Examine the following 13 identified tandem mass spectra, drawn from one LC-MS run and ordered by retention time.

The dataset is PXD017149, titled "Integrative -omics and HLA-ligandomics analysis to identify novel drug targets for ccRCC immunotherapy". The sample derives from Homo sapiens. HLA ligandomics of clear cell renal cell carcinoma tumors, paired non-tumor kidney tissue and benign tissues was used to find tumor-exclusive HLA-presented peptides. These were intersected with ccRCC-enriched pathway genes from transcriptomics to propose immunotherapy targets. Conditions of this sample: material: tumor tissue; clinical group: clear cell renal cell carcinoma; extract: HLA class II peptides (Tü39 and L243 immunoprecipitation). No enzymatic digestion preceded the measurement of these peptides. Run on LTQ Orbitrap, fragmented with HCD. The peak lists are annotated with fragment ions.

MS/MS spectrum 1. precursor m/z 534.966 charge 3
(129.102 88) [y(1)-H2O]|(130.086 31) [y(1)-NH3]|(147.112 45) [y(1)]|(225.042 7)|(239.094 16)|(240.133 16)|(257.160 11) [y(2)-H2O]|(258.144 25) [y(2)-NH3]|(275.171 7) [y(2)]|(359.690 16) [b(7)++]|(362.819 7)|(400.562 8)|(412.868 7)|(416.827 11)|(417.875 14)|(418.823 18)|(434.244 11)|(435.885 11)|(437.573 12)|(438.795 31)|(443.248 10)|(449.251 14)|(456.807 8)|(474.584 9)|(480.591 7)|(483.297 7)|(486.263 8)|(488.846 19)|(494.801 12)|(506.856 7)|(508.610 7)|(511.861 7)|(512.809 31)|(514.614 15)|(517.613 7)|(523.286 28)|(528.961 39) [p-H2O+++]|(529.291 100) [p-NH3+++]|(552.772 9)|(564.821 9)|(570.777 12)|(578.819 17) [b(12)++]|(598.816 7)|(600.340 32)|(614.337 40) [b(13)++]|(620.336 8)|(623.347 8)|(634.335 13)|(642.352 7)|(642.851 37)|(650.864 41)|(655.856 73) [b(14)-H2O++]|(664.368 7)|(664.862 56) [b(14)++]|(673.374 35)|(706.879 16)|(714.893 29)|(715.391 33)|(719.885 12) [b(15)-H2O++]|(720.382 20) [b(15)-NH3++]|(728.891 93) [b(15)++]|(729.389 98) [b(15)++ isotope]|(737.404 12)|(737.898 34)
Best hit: GGGYRARPAKAAATQK
How sure: 90%
Chemical formula: C68H115N25O20
Stretches of unproven order: G1-R7, P8-A12

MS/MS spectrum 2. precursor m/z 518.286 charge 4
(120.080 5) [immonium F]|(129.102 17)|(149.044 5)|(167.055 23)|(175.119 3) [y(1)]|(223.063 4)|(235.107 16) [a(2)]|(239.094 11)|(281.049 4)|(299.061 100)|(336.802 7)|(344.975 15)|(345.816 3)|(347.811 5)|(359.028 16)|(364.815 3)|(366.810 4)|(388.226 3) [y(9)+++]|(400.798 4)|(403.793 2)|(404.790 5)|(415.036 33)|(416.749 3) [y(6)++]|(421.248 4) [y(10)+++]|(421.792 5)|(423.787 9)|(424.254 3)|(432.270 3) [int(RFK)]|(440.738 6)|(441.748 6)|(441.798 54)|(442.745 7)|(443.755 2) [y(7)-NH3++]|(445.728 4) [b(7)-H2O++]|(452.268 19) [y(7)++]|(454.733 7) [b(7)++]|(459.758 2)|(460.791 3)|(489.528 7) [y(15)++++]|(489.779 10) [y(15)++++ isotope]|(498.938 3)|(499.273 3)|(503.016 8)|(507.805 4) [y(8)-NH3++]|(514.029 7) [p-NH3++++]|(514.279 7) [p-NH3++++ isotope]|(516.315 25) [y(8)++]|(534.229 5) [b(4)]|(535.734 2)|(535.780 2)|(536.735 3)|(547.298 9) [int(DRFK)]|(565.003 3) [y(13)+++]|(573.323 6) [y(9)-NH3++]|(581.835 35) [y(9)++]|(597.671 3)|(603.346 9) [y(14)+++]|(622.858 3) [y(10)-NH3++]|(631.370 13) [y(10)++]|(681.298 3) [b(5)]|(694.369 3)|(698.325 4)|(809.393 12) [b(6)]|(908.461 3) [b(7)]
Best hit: DFDRFKVMKAKKMRNR
How sure: 99%
Chemical formula: C90H152N30O22S2
Stretches of unproven order: K11-N15

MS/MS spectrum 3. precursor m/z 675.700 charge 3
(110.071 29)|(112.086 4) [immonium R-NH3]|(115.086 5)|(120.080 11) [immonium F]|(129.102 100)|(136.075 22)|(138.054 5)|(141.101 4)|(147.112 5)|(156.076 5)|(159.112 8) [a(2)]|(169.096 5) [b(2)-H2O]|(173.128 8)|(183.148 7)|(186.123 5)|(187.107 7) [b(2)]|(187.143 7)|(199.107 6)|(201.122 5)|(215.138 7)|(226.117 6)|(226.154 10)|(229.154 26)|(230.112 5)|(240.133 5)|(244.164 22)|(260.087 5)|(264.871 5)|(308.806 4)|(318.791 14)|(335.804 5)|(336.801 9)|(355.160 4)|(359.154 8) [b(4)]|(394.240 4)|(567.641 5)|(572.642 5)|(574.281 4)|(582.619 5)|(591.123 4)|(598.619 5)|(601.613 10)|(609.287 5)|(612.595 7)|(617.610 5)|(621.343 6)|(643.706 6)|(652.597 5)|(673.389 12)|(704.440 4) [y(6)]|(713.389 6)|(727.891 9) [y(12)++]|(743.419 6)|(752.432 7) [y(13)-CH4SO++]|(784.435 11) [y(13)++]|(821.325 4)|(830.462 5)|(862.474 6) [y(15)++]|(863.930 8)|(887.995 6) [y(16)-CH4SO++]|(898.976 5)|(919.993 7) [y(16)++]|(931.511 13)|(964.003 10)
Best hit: VSDGVIKVFNDM[Oxidation]KVRKSS
How sure: 90%
Chemical formula: C87H149N25O28S
Stretches of unproven order: V1-S2, K7-M12, K13-S18

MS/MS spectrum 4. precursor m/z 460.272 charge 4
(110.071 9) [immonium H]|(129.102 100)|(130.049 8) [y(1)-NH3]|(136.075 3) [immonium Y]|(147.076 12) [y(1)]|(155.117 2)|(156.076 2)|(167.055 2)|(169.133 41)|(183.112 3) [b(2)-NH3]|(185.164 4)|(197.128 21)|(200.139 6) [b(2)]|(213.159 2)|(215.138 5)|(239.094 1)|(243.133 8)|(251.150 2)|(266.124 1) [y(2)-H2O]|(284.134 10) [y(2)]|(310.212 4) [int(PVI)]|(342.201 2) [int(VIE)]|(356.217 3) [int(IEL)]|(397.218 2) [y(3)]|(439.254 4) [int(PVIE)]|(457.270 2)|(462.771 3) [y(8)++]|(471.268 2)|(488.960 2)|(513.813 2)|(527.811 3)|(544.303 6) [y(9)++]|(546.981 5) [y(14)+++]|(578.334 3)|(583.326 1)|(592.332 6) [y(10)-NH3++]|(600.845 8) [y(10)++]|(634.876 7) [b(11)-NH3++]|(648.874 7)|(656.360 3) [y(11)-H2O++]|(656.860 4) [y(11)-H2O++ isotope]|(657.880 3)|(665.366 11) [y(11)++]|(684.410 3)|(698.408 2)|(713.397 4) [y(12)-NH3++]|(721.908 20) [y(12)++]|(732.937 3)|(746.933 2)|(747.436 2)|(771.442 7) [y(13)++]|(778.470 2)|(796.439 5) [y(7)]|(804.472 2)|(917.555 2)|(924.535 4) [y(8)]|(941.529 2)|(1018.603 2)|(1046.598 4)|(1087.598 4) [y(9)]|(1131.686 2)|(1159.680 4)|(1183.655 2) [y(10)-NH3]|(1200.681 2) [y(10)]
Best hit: AKPVIELYKSRGVLHQ
How sure: 99%
Chemical formula: C84H140N24O22
Stretches of unproven order: A1-K2, S10-V13

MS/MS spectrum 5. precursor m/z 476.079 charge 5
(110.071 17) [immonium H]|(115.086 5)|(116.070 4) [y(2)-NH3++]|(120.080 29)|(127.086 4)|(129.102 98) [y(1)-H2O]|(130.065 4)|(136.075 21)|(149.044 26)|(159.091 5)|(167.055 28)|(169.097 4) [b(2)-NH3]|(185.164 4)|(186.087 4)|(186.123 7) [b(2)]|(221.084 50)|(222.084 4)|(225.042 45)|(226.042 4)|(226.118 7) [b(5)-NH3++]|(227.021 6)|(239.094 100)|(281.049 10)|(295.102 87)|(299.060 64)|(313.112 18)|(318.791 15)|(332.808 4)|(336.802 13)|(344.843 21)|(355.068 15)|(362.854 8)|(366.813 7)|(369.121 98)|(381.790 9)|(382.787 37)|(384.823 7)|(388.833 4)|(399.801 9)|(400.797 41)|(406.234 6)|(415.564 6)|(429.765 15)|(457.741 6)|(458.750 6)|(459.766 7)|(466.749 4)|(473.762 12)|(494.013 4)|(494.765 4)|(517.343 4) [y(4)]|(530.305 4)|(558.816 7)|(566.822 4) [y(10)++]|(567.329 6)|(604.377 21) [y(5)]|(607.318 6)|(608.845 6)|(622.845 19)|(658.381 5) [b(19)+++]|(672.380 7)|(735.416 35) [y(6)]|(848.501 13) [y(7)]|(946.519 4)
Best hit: GKPQGTVARVHIGQVIMSIRTK
How sure: 90%
Chemical formula: C103H182N34O28S
Stretches of unproven order: G1-K2, P3-I12, G13-V15, R20-K22

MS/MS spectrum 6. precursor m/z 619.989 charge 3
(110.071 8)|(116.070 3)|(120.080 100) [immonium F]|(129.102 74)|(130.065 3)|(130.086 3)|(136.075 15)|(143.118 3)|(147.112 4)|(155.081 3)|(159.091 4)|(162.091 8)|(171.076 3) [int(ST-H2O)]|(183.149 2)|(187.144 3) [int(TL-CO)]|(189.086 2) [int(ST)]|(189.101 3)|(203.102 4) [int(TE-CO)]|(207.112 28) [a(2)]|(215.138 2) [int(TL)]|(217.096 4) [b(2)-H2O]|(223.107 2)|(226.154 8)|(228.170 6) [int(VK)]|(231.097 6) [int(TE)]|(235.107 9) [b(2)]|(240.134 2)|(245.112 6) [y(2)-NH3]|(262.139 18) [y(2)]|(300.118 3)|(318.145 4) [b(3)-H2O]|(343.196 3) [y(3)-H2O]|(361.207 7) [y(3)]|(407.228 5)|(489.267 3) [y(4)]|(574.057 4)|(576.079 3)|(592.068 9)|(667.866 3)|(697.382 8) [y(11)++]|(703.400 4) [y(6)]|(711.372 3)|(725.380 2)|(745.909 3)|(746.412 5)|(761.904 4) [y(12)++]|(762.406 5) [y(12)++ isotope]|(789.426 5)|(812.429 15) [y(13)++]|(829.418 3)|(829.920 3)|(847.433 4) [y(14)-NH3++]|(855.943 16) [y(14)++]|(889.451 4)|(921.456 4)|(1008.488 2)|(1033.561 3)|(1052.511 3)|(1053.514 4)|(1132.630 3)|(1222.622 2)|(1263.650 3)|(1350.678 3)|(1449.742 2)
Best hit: FSTEFQRMKTLQVKD
How sure: 99%
Chemical formula: C82H132N22O25S
Stretches of unproven order: F5-K9, T10-L11, K14-D15

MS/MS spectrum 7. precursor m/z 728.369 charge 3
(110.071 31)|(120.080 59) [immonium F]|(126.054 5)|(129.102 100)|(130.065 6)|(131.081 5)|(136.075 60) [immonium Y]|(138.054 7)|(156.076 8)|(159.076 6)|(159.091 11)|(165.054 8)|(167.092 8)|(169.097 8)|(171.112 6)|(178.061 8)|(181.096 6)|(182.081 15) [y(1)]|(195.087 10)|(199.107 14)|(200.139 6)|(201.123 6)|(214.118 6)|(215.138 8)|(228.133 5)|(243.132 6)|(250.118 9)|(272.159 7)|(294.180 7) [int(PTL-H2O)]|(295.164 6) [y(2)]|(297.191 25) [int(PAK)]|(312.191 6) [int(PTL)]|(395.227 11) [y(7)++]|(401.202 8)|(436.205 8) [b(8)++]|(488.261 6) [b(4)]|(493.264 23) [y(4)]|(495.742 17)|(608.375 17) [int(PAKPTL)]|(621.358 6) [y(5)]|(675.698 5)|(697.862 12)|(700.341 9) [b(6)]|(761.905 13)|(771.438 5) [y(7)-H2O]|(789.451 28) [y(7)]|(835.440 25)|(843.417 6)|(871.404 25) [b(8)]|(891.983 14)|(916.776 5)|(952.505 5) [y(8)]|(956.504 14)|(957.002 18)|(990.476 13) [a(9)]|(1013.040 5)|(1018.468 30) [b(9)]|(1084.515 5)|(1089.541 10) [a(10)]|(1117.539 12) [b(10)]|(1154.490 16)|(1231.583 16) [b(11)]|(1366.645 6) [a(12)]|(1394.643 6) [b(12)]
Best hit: FPSRPDNGFVNYPAKPTLY
How sure: 99%
Chemical formula: C103H147N25O28
Stretches of unproven order: F1-R4, P5-D6, N7-G8, P13-A14, P16-T17

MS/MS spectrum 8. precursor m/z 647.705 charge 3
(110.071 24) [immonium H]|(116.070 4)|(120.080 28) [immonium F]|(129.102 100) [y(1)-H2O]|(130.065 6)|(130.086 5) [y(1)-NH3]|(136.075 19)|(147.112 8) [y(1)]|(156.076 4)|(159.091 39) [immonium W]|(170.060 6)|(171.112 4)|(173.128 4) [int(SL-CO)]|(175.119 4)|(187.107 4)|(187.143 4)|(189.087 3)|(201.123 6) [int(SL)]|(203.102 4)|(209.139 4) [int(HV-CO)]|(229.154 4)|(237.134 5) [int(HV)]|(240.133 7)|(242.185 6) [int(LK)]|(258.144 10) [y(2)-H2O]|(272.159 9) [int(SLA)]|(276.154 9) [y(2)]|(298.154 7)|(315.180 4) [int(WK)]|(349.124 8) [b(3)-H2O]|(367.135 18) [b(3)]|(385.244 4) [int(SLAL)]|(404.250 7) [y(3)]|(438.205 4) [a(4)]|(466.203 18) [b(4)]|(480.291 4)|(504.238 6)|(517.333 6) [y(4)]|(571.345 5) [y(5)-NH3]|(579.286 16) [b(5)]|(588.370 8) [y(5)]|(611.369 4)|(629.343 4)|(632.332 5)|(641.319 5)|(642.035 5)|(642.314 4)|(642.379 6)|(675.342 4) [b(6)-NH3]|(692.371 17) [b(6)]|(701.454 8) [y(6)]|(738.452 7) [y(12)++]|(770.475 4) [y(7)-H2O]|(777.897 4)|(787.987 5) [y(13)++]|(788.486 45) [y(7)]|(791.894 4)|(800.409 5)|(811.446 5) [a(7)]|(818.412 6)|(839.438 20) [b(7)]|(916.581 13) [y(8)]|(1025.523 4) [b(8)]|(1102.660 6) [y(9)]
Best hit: NDHVLLFWKSLALKEK
How sure: 99%
Chemical formula: C92H145N23O23
Stretches of unproven order: N1-H3

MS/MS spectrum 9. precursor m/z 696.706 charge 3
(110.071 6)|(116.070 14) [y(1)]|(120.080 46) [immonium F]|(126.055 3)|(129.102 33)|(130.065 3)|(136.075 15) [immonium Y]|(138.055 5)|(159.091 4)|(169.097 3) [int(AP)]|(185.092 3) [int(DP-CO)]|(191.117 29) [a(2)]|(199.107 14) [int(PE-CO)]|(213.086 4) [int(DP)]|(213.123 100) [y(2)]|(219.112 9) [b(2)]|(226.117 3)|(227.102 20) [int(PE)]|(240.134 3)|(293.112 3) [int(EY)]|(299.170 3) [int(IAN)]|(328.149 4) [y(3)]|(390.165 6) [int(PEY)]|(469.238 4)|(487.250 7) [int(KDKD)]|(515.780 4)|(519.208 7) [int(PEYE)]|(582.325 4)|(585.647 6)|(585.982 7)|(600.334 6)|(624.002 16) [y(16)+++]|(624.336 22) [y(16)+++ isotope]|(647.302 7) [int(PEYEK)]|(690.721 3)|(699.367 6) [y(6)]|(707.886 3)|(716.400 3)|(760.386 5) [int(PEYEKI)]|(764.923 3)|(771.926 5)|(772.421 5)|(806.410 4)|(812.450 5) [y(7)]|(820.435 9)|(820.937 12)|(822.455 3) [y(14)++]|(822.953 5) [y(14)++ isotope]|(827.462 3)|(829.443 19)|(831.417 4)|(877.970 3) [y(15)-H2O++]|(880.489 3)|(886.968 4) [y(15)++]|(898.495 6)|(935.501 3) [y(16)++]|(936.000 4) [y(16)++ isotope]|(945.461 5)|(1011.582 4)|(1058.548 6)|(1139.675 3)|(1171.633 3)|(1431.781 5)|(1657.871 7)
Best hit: FAPEYEKIANILKDKDPP
How sure: 90%
Chemical formula: C97H150N22O29
Stretches of unproven order: F1-A2, Y5-I11, K13-K15

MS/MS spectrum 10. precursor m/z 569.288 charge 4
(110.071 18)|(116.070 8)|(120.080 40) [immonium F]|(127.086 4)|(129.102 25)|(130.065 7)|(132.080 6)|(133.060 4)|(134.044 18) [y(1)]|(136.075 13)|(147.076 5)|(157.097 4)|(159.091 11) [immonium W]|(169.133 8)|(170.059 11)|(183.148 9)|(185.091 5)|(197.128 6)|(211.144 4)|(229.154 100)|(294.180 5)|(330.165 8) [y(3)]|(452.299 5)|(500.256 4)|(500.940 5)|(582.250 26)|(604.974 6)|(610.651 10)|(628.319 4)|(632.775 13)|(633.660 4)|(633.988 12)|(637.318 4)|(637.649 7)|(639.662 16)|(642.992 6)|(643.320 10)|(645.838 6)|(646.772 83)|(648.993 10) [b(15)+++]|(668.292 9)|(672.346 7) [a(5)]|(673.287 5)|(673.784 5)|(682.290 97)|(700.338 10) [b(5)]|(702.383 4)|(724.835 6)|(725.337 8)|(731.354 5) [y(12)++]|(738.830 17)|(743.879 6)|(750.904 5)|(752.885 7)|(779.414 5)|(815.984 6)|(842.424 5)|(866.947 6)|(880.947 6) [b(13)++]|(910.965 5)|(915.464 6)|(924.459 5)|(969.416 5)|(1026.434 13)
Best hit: WDRELISERWKNFPSPVD
How sure: 90%
Chemical formula: C104H152N28O30
Stretches of unproven order: W1-L5, S7-F13, P14-S15, P16-V17

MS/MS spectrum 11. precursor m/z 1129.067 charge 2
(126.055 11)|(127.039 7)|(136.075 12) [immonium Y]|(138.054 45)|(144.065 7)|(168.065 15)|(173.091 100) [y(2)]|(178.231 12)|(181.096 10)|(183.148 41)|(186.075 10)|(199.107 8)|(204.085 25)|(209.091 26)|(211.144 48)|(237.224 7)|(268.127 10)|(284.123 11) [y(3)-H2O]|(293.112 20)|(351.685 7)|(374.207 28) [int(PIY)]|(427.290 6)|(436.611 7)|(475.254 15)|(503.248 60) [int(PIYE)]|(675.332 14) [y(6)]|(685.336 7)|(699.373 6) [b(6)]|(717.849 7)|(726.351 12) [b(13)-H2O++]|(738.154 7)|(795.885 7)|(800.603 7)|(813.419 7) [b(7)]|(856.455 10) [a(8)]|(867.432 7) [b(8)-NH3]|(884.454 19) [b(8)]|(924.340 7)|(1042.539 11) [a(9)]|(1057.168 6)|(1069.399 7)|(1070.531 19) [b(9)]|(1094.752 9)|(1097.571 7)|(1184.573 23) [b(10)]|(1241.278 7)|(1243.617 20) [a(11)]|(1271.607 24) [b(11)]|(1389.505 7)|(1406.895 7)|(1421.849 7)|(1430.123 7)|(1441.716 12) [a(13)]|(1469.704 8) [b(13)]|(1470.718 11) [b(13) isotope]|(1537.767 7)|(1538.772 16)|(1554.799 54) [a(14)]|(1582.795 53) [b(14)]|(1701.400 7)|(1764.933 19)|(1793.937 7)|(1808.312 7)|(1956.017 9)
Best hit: VNESRINAWNSPTLPIYEPG
How sure: 99%
Chemical formula: C101H153N27O32
Stretches of unproven order: V1-I6, P12-T13, P15-E18, P19-G20

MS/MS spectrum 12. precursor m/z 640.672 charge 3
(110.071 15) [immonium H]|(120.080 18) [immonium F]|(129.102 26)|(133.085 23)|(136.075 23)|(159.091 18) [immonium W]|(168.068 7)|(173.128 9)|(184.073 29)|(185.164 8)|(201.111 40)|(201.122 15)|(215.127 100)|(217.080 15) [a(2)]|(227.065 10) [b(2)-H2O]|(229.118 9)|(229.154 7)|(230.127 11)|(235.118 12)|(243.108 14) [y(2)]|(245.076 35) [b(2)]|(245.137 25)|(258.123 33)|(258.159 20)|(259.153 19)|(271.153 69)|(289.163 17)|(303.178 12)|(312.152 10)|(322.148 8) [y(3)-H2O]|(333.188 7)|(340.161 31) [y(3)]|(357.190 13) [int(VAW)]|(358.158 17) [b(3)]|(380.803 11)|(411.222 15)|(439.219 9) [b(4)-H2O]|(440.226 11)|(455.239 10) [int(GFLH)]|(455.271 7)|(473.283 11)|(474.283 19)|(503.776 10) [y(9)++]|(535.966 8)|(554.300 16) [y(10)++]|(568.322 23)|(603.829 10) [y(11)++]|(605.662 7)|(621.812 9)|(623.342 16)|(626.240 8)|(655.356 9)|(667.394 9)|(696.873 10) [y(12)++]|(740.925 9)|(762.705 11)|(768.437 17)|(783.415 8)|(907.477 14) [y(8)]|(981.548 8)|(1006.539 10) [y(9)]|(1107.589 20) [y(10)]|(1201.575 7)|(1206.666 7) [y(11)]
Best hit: EDLVAWVTVGFLHIPHS
How sure: 99%
Chemical formula: C91H134N22O24
Stretches of unproven order: E1-D2, V4-A5, G10-I14, H16-S17

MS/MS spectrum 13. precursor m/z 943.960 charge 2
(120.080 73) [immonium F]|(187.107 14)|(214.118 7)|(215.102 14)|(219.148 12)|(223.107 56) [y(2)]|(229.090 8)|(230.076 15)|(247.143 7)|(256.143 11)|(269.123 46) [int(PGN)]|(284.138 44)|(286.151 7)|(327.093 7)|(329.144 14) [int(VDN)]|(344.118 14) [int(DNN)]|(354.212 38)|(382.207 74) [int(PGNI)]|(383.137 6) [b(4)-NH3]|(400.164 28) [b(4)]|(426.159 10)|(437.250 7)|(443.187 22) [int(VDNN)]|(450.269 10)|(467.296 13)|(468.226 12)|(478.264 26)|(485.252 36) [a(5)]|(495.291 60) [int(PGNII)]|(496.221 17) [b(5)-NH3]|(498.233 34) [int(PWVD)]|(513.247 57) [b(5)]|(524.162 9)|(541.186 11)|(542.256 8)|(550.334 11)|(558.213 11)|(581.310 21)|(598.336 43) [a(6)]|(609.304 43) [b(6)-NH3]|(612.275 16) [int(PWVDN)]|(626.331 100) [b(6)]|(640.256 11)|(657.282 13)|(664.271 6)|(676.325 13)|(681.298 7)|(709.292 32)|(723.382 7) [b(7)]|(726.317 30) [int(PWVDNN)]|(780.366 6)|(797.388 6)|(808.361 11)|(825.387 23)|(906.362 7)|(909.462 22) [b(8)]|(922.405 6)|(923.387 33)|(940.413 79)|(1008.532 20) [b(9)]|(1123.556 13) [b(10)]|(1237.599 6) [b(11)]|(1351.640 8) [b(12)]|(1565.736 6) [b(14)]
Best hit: MPGNIIPWVDNNVDVFG
How sure: 99%
Chemical formula: C86H127N21O25S
Stretches of unproven order: M1-N4, V13-D14, F16-G17